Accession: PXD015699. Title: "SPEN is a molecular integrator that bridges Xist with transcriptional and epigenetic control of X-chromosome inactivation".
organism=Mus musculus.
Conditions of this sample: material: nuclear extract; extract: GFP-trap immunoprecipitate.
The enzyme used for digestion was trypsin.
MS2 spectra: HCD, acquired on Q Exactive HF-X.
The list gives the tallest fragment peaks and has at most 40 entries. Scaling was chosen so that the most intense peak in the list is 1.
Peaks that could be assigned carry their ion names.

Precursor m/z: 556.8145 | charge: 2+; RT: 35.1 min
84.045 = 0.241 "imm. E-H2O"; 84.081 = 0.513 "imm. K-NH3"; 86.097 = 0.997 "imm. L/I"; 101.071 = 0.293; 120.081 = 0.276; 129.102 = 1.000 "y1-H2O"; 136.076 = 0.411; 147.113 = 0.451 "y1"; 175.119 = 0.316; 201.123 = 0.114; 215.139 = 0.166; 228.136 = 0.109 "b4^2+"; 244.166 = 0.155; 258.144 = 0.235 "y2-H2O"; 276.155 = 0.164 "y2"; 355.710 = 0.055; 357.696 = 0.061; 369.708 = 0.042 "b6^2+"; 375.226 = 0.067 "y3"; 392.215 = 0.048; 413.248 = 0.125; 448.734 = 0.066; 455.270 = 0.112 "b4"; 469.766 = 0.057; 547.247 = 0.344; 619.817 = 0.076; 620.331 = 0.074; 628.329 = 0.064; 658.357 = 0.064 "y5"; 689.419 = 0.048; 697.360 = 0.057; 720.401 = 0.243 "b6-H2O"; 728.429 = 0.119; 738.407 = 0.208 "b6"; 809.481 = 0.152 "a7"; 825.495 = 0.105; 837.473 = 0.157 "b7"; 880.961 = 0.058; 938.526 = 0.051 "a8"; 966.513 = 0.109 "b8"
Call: ARNLPWVEK [very high]
Mods: none; Chemical formula: C51H81N15O13; Monoisotopic mass: 1111.6138 Da; Precursor mass error: +0.6 ppm; Matched intensity: 61%; Cleavages seen: 4 of 8; Taxon: Mus musculus; Observed mass: 1111.614 Da